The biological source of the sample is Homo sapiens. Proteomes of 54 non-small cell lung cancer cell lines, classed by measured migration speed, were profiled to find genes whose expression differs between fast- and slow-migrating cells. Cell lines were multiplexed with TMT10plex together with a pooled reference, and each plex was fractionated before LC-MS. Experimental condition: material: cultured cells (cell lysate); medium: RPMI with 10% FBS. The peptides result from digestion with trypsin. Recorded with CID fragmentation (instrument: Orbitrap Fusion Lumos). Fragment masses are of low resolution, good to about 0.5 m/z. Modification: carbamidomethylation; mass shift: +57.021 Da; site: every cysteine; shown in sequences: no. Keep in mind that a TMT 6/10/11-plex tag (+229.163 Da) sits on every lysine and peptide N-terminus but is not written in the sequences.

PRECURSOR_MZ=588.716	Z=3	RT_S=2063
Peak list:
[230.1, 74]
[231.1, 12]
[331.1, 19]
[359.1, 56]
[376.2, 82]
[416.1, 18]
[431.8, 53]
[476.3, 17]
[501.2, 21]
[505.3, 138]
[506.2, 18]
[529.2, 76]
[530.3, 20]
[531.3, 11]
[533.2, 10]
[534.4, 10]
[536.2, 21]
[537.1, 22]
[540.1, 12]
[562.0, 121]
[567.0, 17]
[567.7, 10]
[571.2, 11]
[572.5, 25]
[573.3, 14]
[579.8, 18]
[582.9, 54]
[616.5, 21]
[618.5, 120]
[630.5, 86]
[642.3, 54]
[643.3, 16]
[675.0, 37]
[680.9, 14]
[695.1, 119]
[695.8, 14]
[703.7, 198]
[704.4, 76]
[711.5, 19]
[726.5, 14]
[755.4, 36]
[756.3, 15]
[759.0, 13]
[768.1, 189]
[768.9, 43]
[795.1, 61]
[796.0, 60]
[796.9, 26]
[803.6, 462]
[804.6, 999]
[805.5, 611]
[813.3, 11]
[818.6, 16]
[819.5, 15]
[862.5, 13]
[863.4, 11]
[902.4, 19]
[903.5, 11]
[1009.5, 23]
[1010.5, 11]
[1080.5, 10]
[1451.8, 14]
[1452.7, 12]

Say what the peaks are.
ion	m/z
y1 +K	376.2
y3++ +KE	431.8
y4 +F	1009.5
y5++ +L	562.0
y6++ +I	618.5
y7++ +I	675.0
y8++ +G	703.7
b3 +EGI	529.2
b4 +I	642.3
b5 +L	755.4
b7++ +FK	630.5
b8++ +E	695.1
a3	501.2
y4++ or y2	505.3
p-H2O+++	582.9
b3 isotope	530.3
b4 isotope	643.3
b5 isotope	756.3
y4 isotope	1010.5

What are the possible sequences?
EGIILFKEK (prob. 99%)

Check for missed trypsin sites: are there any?
1, C-terminal to K7.